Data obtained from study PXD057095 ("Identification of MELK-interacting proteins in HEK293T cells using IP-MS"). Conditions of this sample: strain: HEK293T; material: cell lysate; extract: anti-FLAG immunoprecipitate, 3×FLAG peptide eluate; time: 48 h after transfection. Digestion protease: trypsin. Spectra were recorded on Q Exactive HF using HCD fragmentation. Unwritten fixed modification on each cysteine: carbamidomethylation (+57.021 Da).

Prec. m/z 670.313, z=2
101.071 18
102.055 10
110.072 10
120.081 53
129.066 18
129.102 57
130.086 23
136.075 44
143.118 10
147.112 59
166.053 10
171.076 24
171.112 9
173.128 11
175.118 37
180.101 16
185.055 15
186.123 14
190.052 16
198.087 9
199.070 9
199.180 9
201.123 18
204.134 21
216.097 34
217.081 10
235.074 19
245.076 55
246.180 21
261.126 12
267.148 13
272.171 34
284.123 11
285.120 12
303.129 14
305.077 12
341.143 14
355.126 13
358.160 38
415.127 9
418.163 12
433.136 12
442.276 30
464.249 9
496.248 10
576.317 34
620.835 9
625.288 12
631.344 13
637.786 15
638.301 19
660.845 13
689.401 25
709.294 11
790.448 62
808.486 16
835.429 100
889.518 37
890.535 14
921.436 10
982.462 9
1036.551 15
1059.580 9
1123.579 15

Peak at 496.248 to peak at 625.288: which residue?
The residue mass of glutamate (E) is 129.043, which matches the gap of 129.040.

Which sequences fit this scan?
DELM[Oxidation]PLESAYR (confidence 0.99)

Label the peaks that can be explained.
imm E: 102.055
imm Y: 136.075
y1: 175.118
a2: 217.081
b2: 245.076
b3: 358.160
y4: 496.248
y5: 625.288
y7: 835.429
y8: 982.462

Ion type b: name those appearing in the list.
b2 and b3.

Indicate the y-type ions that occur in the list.
y1, y4, y5, y7 and y8.

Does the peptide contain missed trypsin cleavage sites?
Zero.